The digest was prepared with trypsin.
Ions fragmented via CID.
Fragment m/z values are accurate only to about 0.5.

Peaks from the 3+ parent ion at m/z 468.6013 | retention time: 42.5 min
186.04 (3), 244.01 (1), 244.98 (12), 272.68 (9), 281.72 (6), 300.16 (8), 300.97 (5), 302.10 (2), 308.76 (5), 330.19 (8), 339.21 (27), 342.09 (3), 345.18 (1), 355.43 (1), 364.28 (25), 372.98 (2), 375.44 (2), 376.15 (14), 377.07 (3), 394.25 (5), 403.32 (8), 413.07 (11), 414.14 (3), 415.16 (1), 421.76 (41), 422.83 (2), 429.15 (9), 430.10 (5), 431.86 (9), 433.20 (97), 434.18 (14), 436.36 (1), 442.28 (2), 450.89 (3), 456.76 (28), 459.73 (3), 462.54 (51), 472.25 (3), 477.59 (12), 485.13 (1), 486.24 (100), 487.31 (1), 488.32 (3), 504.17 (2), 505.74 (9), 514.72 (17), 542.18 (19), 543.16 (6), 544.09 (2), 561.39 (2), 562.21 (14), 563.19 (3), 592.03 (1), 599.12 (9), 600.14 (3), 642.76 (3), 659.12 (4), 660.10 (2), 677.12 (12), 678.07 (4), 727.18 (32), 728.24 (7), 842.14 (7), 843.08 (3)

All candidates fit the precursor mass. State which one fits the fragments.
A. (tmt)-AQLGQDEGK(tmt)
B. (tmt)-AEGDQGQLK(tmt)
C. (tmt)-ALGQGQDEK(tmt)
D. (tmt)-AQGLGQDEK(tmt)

Pick A, (tmt)-AQLGQDEGK(tmt). b and y ion matches: 15 for A, 7 for B, 6 for C and 9 for D.

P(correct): 99%
Peak annotations: b7²⁺ (486.24) | y2 (433.20) | precursor-H2O³⁺ (462.54) | b6²⁺ (421.76) | b5 (727.18) | y4²⁺ (339.21) | b5²⁺ (364.28) | b3 (542.18) | b8²⁺ (514.72) | y1 (376.15) | y3 (562.21) | y2+i (434.18) | b7-H2O²⁺ or b7-NH3²⁺ (477.59) | y4 (677.12) | b6-H2O²⁺ or b6-NH3²⁺ (413.07) | b2 (429.15) | y6²⁺ (431.86) | b4 (599.12) | b8-H2O²⁺ (505.74) | b4²⁺ (300.16) | y5²⁺ (403.32) | b5+i (728.24) | y4+i (678.07) | b4+i (600.14) | y3+i (563.19) | y1+i (377.07) | y7²⁺ (488.32)